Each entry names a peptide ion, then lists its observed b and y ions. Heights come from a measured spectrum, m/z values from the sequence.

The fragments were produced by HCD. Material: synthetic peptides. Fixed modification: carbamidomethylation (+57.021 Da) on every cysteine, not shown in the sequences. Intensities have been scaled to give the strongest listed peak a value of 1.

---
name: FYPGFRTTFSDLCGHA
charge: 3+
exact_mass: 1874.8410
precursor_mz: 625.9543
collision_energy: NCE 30
mz: [227.114, 279.129, 311.139, 408.192, 444.166, 453.692, 557.250, 632.791, 672.277, 706.325, 716.848, 734.836, 759.309, 783.362, 864.894, 906.377, 1108.473]
intensity: [0.16, 0.01, 0.11, 0.01, 0.12, 0.01, 0.10, 0.02, 0.06, 0.05, 0.02, 0.23, 0.08, 1.00, 0.03, 0.03, 0.01]
assignment: ["y2", "y5++", "b2", "b3", "y4", "y8++", "y5", "y11++", "y6", "y12++", "b12++", "y13++", "y7", "y14++", "y15++", "y8", "y10"]

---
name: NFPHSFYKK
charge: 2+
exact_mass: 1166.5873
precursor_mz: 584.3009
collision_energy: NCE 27
mz: [147.113, 262.119, 275.208, 359.171, 405.219, 438.271, 453.745, 496.230, 511.248, 527.279, 583.262, 585.340, 672.372, 730.331, 809.430, 893.394, 906.483, 1021.489]
intensity: [0.16, 0.23, 0.03, 0.04, 0.10, 0.02, 0.93, 0.02, 0.01, 0.12, 0.02, 0.04, 0.14, 0.02, 0.10, 0.05, 1.00, 0.06]
assignment: ["y1", "b2", "y2", "b3", "y6++", "y3", "y7++", "b4", "b8++", "y8++", "b5", "y4", "y5", "b6", "y6", "b7", "y7", "b8"]

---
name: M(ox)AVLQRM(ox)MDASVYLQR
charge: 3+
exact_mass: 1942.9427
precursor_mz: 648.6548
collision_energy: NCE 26
mz: [175.119, 219.080, 303.178, 318.148, 358.200, 416.262, 431.232, 554.751, 579.325, 590.270, 615.286, 633.786, 678.393, 693.337, 757.366, 765.425, 813.908, 836.462, 863.442, 898.961, 951.489, 1266.564]
intensity: [0.02, 0.25, 0.01, 0.36, 0.02, 0.05, 0.02, 0.08, 0.18, 0.09, 0.01, 0.02, 0.09, 0.13, 0.33, 0.17, 1.00, 0.09, 0.58, 0.18, 0.06, 0.01]
assignment: ["y1", "b2", "y2", "b3", "b6++", "y3", "b4", "b9++", "y4", "b10++", "y10++", "b11++", "y5", "y11++", "y12++", "y6", "y13++", "y7", "y14++", "y15++", "y8", "b11"]

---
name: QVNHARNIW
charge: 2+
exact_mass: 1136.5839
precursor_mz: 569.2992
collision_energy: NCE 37
mz: [205.097, 228.134, 318.181, 342.177, 353.691, 398.714, 410.712, 455.736, 467.254, 588.325, 659.362, 706.374, 796.421, 820.417, 910.464, 933.501, 1009.533]
intensity: [0.28, 0.10, 0.04, 0.08, 0.07, 0.17, 0.11, 0.03, 0.11, 0.23, 0.73, 0.11, 0.54, 0.08, 1.00, 0.04, 0.11]
assignment: ["y1", "b2", "y2", "b3", "b6++", "y6++", "b7++", "y7++", "b8++", "y4", "y5", "b6", "y6", "b7", "y7", "b8", "y8"]

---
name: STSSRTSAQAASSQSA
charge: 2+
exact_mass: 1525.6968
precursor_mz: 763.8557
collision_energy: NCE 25
mz: [177.087, 305.146, 392.178, 479.210, 489.236, 519.252, 524.755, 550.247, 568.271, 620.300, 621.284, 669.816, 675.816, 707.332, 719.332, 749.342, 778.369, 906.428, 907.412, 977.465, 1048.502, 1135.534, 1222.566, 1350.624]
intensity: [0.08, 0.09, 0.12, 0.06, 0.18, 0.07, 0.08, 0.28, 0.15, 0.15, 0.14, 0.18, 0.28, 0.14, 0.78, 0.16, 0.30, 0.58, 0.13, 1.00, 0.35, 0.25, 0.18, 0.07]
assignment: ["y2", "y3", "y4", "y5", "b10++", "b5", "b11++", "y6", "b12++", "b6", "y7", "y14++", "b14++", "b7", "b15++", "y8", "b8", "b9", "y10", "b10", "b11", "b12", "b13", "b14"]

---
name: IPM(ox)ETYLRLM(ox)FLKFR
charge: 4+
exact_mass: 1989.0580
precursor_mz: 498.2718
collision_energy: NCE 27
mz: [175.119, 211.144, 225.645, 282.187, 322.187, 324.190, 450.282, 468.272, 485.781, 501.955, 510.763, 544.969, 563.366, 563.831, 567.305, 593.981, 626.332, 640.823, 701.905, 714.357, 752.429, 816.950, 890.468]
intensity: [0.02, 0.03, 0.01, 0.01, 0.02, 0.01, 0.04, 0.01, 0.01, 0.02, 0.01, 0.03, 0.01, 0.01, 0.01, 0.14, 1.00, 0.01, 0.02, 0.01, 0.03, 0.04, 0.01]
assignment: ["y1", "b2", "y3++", "y4++", "y2", "y7+++", "y3", "y10+++", "y7++", "y11+++", "b8++", "y12+++", "y4", "y8++", "b9++", "y13+++", "y14+++", "b10++", "y10++", "b11++", "y11++", "y12++", "y13++"]

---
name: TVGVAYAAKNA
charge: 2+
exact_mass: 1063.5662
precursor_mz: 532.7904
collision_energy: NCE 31
mz: [201.123, 204.098, 258.145, 332.193, 357.213, 403.230, 428.250, 474.267, 637.330, 708.367, 807.436, 864.457]
intensity: [0.96, 0.13, 0.80, 0.43, 0.09, 0.33, 0.03, 0.30, 0.41, 0.60, 0.07, 1.00]
assignment: ["b2", "y2", "b3", "y3", "b4", "y4", "b5", "y5", "y6", "y7", "y8", "y9"]

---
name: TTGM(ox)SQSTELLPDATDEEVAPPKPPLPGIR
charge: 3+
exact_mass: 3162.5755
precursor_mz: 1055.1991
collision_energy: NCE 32
mz: [175.119, 203.103, 260.124, 375.237, 407.159, 442.277, 487.811, 494.192, 536.337, 571.856, 621.390, 622.250, 652.414, 685.911, 709.282, 749.467, 807.946, 810.330, 858.470, 877.562, 893.989, 939.372, 974.615, 1000.028, 1052.456, 1056.570, 1071.667, 1113.112, 1142.704, 1165.541, 1177.634, 1228.158, 1271.674, 1370.815, 1379.219, 1499.858, 1614.885, 1715.933, 1999.049]
intensity: [0.08, 0.04, 0.08, 0.04, 0.15, 0.16, 0.01, 0.04, 0.42, 0.07, 0.02, 0.07, 0.05, 0.03, 0.03, 0.69, 0.02, 0.01, 0.02, 0.02, 0.11, 0.04, 0.15, 0.96, 0.06, 0.28, 1.00, 0.12, 0.29, 0.06, 0.07, 0.07, 0.12, 0.04, 0.04, 0.04, 0.02, 0.03, 0.07]
assignment: ["y1", "b2", "b3", "y7++", "b4", "y4", "y9++", "b5", "y10++", "y11++", "y12++", "b6", "y6", "y13++", "b7", "y7", "y15++", "b8", "y16++", "y8", "y17++", "b9", "y9", "y19++", "b10", "y20++", "y10", "y21++", "y11", "b11", "y22++", "y23++", "y24++", "y13", "y26++", "y14", "y15", "y16", "y19"]

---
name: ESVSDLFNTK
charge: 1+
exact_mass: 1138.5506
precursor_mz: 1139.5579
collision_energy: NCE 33
mz: [147.113, 248.160, 316.150, 362.203, 509.272, 518.209, 622.356, 631.293, 737.383, 824.415]
intensity: [0.22, 0.24, 0.29, 0.84, 1.00, 0.42, 0.89, 0.33, 0.33, 0.45]
assignment: ["y1", "y2", "b3", "y3", "y4", "b5", "y5", "b6", "y6", "y7"]

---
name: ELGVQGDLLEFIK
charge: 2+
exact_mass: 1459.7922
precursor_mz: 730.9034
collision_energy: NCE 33
mz: [147.113, 243.134, 260.197, 300.155, 399.224, 407.265, 439.255, 527.282, 531.795, 536.308, 649.392, 877.503, 934.524, 1062.583, 1218.673]
intensity: [0.93, 0.69, 0.27, 0.72, 0.20, 0.46, 0.14, 0.18, 0.11, 0.35, 0.22, 0.18, 1.00, 0.70, 0.31]
assignment: ["y1", "b2", "y2", "b3", "b4", "y3", "y7++", "b5", "y9++", "y4", "y5", "y7", "y8", "y9", "y11"]

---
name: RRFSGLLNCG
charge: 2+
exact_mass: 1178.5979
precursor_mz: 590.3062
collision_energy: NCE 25
mz: [236.070, 313.210, 350.113, 415.753, 463.197, 472.775, 552.790, 830.500, 867.403, 944.542]
intensity: [0.98, 0.18, 0.44, 0.20, 0.18, 0.77, 1.00, 0.16, 0.16, 0.18]
assignment: ["y2", "b2", "y3", "b7++", "y4", "b8++", "b9++", "b7", "y8", "b8"]

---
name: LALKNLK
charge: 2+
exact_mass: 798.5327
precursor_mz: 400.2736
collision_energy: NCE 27
mz: [147.113, 185.128, 308.213, 343.732, 374.240, 502.335, 540.350, 615.419, 653.434, 686.456]
intensity: [0.33, 0.56, 0.23, 0.79, 0.16, 0.26, 0.13, 1.00, 0.07, 0.77]
assignment: ["y1", "b2", "y5++", "y6++", "y3", "y4", "b5", "y5", "b6", "y6"]

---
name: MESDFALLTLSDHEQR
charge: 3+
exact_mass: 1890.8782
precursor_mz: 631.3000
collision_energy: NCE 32
mz: [175.119, 261.090, 303.178, 348.122, 386.173, 432.220, 442.715, 463.149, 493.239, 549.781, 569.279, 606.323, 641.841, 684.306, 715.375, 771.338, 772.889, 816.405, 859.391, 880.926, 884.422, 985.470, 1098.554, 1211.638, 1282.675]
intensity: [0.38, 0.77, 0.29, 0.14, 0.08, 0.12, 0.10, 0.11, 0.25, 0.32, 0.56, 0.37, 0.31, 0.30, 0.19, 0.82, 0.07, 0.37, 0.09, 0.16, 0.55, 1.00, 0.63, 0.21, 0.07]
assignment: ["y1", "b2", "y2", "b3", "y6++", "y3", "y7++", "b4", "y8++", "y9++", "y4", "y10++", "y11++", "y5", "y12++", "y6", "y13++", "y14++", "b15++", "y15++", "y7", "y8", "y9", "y10", "y11"]